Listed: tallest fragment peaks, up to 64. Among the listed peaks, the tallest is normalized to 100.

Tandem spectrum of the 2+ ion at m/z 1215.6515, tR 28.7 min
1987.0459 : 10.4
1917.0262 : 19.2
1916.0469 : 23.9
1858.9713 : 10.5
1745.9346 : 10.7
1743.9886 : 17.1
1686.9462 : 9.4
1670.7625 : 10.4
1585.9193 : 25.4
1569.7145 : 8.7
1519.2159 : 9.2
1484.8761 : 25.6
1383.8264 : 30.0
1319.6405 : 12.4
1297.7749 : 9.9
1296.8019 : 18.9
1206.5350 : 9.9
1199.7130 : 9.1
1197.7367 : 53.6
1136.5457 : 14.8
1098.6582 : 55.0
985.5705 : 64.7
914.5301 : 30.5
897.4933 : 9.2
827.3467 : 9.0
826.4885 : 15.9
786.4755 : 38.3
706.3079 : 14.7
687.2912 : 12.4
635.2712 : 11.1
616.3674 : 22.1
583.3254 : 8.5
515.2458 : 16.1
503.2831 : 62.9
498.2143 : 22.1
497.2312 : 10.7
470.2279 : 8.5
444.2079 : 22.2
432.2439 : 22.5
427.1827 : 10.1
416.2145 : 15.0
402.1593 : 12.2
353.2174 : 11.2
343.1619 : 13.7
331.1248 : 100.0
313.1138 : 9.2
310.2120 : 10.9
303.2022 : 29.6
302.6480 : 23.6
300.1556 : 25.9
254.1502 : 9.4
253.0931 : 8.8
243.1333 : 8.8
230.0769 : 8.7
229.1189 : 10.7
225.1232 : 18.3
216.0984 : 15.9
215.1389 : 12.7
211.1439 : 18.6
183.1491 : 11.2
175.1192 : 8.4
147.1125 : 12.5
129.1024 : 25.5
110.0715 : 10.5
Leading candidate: TNDLAGDGTTTSVVLAQGLIAEGVK
Estimated probability: 0.90
Next best: none
PTMs: none; Chemical formula: C103H176N28O39; Monoisotopic mass: 2429.2649 Da; Error: +9.7 ppm; Bond coverage: 20 of 24; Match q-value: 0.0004; From protein: RuBisCO large subunit-binding protein subunit beta, chloroplastic (LOC100837414, I1H1D0); Position in protein: 135-159; Measured neutral mass: 2429.288 Da
Matched peaks: 129.1024 [y(1)-H2O], 147.1125 [y(1)], 216.0984 [b(2)], 229.1189 [int DL], 230.0769 [int ND], 300.1556 [int DLA], 303.2022 [y(3)], 313.1138 [b(3)-H2O], 331.1248 [b(3)], 343.1619 [int NDL], 416.2145 [a(4)], 427.1827 [b(4)-NH3], 432.2439 [y(4)], 444.2079 [b(4)], 497.2312 [b(5)-H2O], 498.2143 [b(5)-NH3], 503.2831 [y(5)], 515.2458 [b(5)], 616.3674 [y(6)], 687.2912 [b(7)], 786.4755 [y(8)], 827.3467 [b(9)-H2O], 897.4933 [y(9)-NH3], 914.5301 [y(9)], 985.5705 [y(10)], 1098.6582 [y(11)], 1197.7367 [y(12)], 1296.8019 [y(13)], 1383.8264 [y(14)], 1484.8761 [y(15)], 1585.9193 [y(16)], 1686.9462 [y(17)], 1743.9886 [y(18)], 1916.0469 [y(20)], 1987.0459 [y(21)]

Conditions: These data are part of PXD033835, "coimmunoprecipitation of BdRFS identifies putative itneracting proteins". The sample was sourced from Brachypodium distachyon. Conditions of this sample: material: leaf; health: healthy; extract: co-immunoprecipitation eluate, in-gel trypsin digest. Proteins were cut into peptides with trypsin. The peptide ions were fragmented by HCD; the mass spectrometer was Q Exactive HF.